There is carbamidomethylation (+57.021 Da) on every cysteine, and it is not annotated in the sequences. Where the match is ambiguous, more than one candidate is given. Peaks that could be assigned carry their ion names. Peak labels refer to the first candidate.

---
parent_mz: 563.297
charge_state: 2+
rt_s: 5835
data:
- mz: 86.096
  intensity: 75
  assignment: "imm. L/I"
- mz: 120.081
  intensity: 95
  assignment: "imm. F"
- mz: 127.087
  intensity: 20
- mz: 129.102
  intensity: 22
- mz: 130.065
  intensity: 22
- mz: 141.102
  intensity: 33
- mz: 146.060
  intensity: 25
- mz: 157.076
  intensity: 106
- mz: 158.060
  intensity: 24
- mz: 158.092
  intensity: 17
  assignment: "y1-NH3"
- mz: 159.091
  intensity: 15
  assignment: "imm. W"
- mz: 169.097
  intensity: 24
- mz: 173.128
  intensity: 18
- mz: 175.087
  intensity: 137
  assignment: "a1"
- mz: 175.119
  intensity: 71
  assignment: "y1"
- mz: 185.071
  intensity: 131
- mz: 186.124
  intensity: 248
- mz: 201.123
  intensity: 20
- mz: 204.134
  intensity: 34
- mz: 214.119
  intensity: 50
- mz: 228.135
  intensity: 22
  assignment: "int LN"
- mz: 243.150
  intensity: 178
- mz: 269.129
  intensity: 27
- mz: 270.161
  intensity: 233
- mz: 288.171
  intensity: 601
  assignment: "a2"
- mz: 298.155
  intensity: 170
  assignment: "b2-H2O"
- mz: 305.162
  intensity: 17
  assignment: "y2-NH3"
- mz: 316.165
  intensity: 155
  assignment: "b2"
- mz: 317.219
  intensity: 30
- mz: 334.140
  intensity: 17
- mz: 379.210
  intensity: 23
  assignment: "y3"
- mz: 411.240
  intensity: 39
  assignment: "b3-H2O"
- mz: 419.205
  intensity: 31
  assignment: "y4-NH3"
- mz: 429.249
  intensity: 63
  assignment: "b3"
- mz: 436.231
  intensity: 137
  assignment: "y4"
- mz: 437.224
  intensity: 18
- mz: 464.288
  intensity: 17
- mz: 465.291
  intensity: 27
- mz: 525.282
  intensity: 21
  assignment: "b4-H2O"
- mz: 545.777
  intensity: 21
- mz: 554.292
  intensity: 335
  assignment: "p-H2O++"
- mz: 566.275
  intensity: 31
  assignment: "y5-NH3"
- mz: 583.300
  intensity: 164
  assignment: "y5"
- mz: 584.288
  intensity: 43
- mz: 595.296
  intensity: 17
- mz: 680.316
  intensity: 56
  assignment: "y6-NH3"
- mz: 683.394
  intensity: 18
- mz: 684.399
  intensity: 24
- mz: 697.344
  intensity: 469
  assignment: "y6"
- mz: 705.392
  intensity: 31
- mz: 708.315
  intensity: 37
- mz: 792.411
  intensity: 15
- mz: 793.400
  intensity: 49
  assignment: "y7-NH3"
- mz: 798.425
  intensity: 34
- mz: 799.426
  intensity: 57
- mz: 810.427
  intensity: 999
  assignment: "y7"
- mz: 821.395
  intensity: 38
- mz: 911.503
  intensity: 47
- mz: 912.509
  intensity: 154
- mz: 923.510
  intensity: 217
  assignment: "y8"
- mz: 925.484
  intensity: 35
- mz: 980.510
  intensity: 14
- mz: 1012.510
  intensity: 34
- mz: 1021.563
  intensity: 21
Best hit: W[Oxidation]LLNFGGFR
Chance of being right: 90%
Calculated mass: 1124.5767 Da
Intensity explained: 67%
Cleavages seen: 7 of 8
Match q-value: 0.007
Source protein: Protein RETICULATA-RELATED 4 (KIW84_074924, A0A9D5A168)
Residues: 144-152
Observed mass: 1124.579 Da

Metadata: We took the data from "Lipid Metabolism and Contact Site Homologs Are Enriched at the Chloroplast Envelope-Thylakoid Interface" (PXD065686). The sample was taken from Lathyrus oleraceus. The study asks how lipids move from the chloroplast envelope to the thylakoid membrane, testing for direct membrane contacts. Pea chloroplast membranes were split into inner envelope and thylakoid fractions and then separated on continuous sucrose gradients. Serial gradient fractions were profiled by proteomics to find proteins enriched in an intermediate-density membrane population. Digestion protease: trypsin. The experiment used Orbitrap Eclipse as its mass spectrometer.